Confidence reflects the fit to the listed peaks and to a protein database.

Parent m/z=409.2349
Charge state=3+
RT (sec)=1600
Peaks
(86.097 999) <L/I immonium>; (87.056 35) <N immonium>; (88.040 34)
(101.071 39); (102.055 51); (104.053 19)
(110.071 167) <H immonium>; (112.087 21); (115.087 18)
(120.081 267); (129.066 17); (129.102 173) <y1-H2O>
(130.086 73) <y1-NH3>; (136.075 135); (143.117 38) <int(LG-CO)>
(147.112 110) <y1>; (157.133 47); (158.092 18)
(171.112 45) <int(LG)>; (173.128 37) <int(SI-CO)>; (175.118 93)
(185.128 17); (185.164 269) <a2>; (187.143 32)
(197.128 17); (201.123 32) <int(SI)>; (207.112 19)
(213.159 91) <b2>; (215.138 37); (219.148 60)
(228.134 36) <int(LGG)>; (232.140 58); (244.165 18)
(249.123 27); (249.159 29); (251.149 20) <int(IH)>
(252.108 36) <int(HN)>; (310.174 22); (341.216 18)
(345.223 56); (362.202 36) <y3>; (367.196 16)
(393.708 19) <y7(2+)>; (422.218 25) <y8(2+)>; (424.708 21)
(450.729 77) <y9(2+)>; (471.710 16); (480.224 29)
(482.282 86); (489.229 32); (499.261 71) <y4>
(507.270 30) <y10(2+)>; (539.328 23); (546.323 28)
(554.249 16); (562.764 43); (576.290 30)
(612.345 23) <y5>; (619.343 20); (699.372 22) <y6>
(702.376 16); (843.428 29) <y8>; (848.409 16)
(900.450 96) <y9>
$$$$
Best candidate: IVLGGSSIHNTK
Conf.: very high, 99%
Calculated monoisotopic mass: 1224.6826 Da
Error: +0.2 ppm
Matched intensity: 62%
Backbone bonds with an ion: 9 of 11
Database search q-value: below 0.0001
Protein: Vacuolar protein sorting-associated protein 45 (VPS45, A0A671WI12)
Protein positions: 528-539
Taxon: Sparus aurata
Order not shown by the fragments: I1-V2, N10-T11
Another precursor seems to contribute: VFEDNHHLGR (3+), giving y1 175.118, y2 232.140, y3 345.223, y4 482.282, y5 619.343, y7 848.409

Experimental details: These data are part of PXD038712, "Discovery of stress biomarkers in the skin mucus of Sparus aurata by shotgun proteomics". The material is from Sparus aurata. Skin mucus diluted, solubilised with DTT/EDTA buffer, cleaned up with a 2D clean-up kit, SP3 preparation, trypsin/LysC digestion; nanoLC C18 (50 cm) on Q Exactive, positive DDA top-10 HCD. Recorded for this sample: material: skin mucus; treatment: hypoxia. The proteins were cleaved with trypsin. Acquisition instrument: Q Exactive.